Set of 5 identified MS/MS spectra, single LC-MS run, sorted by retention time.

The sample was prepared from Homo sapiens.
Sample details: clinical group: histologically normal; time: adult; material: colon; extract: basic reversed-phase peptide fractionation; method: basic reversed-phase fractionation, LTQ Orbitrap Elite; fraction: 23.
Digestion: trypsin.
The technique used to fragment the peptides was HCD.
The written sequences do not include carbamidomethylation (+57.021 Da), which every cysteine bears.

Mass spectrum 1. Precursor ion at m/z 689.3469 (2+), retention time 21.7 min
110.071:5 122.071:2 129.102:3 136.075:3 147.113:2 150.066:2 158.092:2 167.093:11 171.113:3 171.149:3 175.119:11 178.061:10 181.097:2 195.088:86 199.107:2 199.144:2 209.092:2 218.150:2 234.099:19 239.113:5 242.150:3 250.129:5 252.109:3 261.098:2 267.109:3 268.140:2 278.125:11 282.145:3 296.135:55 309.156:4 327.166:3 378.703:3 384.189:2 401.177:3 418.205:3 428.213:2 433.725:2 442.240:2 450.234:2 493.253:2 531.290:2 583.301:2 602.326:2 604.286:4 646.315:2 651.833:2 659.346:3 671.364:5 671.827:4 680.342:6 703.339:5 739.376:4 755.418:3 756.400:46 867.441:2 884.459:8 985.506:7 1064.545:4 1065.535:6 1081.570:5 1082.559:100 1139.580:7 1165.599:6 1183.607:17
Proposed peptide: GHTPTQPGALNQ(+0.98)R
ID confidence: 95%
Close rivals: GHTPTQPGALN(+0.98)QR - 5%
The doubt is over which residue is modified.
Mods: deamidation on Q12 | Chemical formula: C57H92N20O20 | Calculated mass: 1376.6797 Da | Precursor mass error: -0.3 ppm | Species: Homo sapiens | Order not shown by the fragments: G1-H2, N11-Q12
Peak annotations for the first candidate:
y1: 175.119
y3: 418.205
y4: 531.290
y5: 602.326
y6: 659.346
y7: 756.400
y7++: 378.703
y8: 884.459
y9: 985.506
y9++: 493.253
y10: 1082.559
y11: 1183.607
b2: 195.088
b3: 296.135
y1-NH3: 158.092
y3-NH3: 401.177
y7-NH3: 739.376
y10-H2O: 1064.545
y10-NH3: 1065.535
y11-H2O: 1165.599
y11-H2O++: 583.301
y12-H2O++: 651.833
b3-H2O: 278.125
b6-H2O: 604.286
a2: 167.093
a3: 268.140
p-H2O++: 680.342
TP-CO internal: 171.113
TP-H2O internal: 181.097
TP internal: 199.107
HT internal: 239.113
GAL internal: 242.150
PTQ-H2O internal: 309.156
PTQ internal: 327.166
TQPG internal: 384.189
TPTQ internal: 428.213
imm H: 110.071

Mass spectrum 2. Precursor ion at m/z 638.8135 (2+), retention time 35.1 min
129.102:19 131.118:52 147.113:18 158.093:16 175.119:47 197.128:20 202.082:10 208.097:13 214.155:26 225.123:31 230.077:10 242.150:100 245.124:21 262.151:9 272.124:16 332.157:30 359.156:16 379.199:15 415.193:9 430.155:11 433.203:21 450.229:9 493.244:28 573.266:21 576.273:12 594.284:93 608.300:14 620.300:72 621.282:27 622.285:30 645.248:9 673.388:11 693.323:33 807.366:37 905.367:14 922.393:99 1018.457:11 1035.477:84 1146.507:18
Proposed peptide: IQIN(+0.98)NAENTMK
ID confidence: 95%
Mods: deamidation on N4 | Chemical formula: C52H89N15O20S | Calculated mass: 1275.6129 Da | Precursor mass error: -0.4 ppm | Species: Homo sapiens | Order not shown by the fragments: I1-Q2, T9-M10
Peak annotations:
y1: 147.113
y3: 379.199
y4: 493.244
y5: 622.285
y6: 693.323
y7: 807.366
y8: 922.393
y9: 1035.477
b2: 242.150
y1-H2O: 129.102
y8-NH3: 905.367
y9-NH3: 1018.457
y10-NH3: 1146.507
y10-H2O++: 573.266
b2-NH3: 225.123
a2: 214.155
N(+0.98)N-CO internal: 202.082
N(+0.98)N internal: 230.077
N(+0.98)NAE internal: 430.155

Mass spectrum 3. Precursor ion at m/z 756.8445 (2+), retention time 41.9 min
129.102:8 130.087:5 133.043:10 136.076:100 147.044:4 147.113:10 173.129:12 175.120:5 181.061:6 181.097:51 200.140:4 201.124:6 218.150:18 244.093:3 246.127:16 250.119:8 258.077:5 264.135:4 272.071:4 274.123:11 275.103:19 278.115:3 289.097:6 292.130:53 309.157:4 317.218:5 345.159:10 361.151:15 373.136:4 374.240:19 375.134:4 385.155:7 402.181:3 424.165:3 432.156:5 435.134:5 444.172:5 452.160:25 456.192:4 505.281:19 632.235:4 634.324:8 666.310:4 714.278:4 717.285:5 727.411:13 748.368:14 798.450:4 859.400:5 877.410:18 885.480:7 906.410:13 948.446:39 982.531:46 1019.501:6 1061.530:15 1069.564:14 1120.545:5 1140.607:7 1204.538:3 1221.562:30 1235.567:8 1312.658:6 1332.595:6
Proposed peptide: YQCLAENEMGVAK
ID confidence: 99%
Mods: only the fixed ones | Chemical formula: C63H101N17O22S2 | Calculated mass: 1511.6749 Da | Precursor mass error: -0.3 ppm | Species: Homo sapiens | Order not shown by the fragments: Y1-Q2
Peak annotations:
y1: 147.113
y2: 218.150
y3: 317.218
y4: 374.240
y5: 505.281
y6: 634.324
y7: 748.368
y8: 877.410
y9: 948.446
y10: 1061.530
y11: 1221.562
b2: 292.130
b3: 452.160
y1-H2O: 129.102
y1-NH3: 130.087
y2-H2O: 200.140
y2-NH3: 201.124
y8-H2O: 859.400
y11-NH3: 1204.538
y12-NH3: 1332.595
y12-H2O++: 666.310
b2-H2O: 274.123
b2-NH3: 275.103
b3-NH3: 435.134
a2: 264.135
a3: 424.165
EN internal: 244.093
QC internal: 289.097
CLA internal: 345.159
ENE internal: 373.136
NEM internal: 375.134
QCL internal: 402.181
NEMG internal: 432.156
AENE internal: 444.172
imm C(cam): 133.043
imm Y: 136.076

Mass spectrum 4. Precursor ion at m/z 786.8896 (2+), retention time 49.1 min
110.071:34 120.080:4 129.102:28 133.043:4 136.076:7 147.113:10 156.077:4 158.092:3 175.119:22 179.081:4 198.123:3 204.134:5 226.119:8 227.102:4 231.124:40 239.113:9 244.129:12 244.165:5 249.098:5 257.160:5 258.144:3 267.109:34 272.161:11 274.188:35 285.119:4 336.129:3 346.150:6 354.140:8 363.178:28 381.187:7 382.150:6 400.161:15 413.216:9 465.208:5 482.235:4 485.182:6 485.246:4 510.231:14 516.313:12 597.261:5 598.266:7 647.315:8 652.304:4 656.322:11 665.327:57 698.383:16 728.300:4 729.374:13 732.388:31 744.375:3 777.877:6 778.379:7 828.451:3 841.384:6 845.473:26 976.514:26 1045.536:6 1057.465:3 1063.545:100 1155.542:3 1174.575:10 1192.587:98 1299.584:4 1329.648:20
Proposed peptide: N(+0.98)KHESMISELEVR
ID confidence: 99%
Mods: deamidation on N1 | Chemical formula: C65H109N19O24S | Calculated mass: 1571.7614 Da | Precursor mass error: +2.1 ppm | Species: Homo sapiens | Order not shown by the fragments: S8-E9, L10-E11
Peak annotations:
y1: 175.119
y2: 274.188
y4: 516.313
y6: 732.388
y7: 845.473
y8: 976.514
y9: 1063.545
y10: 1192.587
y11: 1329.648
y11++: 665.327
y12++: 729.374
b2: 244.129
b3: 381.187
b4: 510.231
b5: 597.261
b6: 728.300
b7: 841.384
b9: 1057.465
b11: 1299.584
y1-NH3: 158.092
y2-NH3: 257.160
y7-NH3: 828.451
y9-H2O: 1045.536
y10-H2O: 1174.575
y11-H2O++: 656.322
b2-H2O: 226.119
b2-NH3: 227.102
b3-H2O: 363.178
a4: 482.235
p-H2O++: 777.877
p-NH3++: 778.379
HE-CO internal: 239.113
HE-H2O internal: 249.098
HE internal: 267.109
HES-H2O internal: 336.129
HES internal: 354.140
HESM internal: 485.182
imm H: 110.071

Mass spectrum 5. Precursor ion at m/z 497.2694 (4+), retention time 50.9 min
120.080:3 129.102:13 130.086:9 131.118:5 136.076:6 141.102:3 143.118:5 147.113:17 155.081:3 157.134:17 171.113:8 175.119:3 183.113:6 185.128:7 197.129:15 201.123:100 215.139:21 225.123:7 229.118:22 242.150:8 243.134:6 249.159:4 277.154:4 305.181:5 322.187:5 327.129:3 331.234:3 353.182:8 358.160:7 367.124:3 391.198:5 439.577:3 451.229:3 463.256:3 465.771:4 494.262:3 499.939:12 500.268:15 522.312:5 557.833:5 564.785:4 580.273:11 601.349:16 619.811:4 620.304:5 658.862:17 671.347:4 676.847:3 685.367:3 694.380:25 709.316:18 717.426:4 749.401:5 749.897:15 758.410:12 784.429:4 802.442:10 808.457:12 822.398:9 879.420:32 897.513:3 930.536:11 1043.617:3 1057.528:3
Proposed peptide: DLELQADSAIKGREEAIK
ID confidence: 99%
Mods: none | Chemical formula: C84H144N24O31 | Calculated mass: 1985.0429 Da | Precursor mass error: +2.8 ppm | Species: Homo sapiens | Order not shown by the fragments: D1-L2, G12-E15, A16-I17
Peak annotations:
y1: 147.113
y3: 331.234
y7: 802.442
y8: 930.536
y8++: 465.771
y9: 1043.617
y9++: 522.312
y10++: 557.833
y11++: 601.349
y12++: 658.862
y12+++: 439.577
y13++: 694.380
y13+++: 463.256
y14++: 758.410
b2: 229.118
b3: 358.160
y1-H2O: 129.102
y1-NH3: 130.086
y7-H2O: 784.429
y14-H2O++: 749.401
y14-NH3++: 749.897
a2: 201.123
AI-CO internal: 157.134
AI internal: 185.128
LE-CO internal: 215.139
LE-H2O internal: 225.123
LQ internal: 242.150
LE internal: 243.134